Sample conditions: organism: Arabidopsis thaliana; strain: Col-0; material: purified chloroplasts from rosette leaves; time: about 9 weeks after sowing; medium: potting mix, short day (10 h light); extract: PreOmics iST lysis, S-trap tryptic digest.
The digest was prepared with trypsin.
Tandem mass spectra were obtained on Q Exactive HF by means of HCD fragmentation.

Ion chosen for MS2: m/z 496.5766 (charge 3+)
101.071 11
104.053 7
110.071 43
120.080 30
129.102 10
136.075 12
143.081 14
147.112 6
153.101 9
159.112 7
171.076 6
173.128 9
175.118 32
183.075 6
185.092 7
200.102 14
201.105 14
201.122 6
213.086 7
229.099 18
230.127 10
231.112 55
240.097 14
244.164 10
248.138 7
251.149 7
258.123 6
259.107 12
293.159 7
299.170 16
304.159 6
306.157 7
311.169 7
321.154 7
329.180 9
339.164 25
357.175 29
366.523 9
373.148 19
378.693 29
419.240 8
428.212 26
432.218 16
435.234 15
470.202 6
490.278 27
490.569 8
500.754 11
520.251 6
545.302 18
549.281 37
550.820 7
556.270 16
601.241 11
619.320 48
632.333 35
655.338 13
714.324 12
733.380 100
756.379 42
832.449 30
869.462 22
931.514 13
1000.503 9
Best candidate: QFDPMLHEAIMR, 99%
Modifications: none
Elemental formula: C65H102N18O18S2
Mass error: +1.3 ppm
Explained intensity: 47%
Cleavages seen: 9 of 11
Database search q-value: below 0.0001
Residues whose order the peaks leave open: Q1-D3
Peak identities: 101.071 a1 | 104.053 immonium M | 110.071 immonium H | 120.080 immonium F | 175.118 y1 | 185.092 DP-CO internal | 201.105 PM-CO internal | 213.086 DP internal | 229.099 PM internal | 248.138 a2 | 251.149 LH internal | 258.123 b2-H2O | 259.107 b2-NH3 | 306.157 y2 | 366.523 y9³⁺ | 373.148 b3-H2O | 378.693 y6²⁺ | 419.240 y3 | 435.234 y7²⁺ | 470.202 b4-H2O | 490.278 y4 | 490.569 prec-H2O³⁺ | 500.754 y8²⁺ | 549.281 y9²⁺ | 601.241 b5-H2O | 619.320 y5 | 714.324 b6-H2O | 756.379 y6 | 869.462 y7 | 1000.503 y8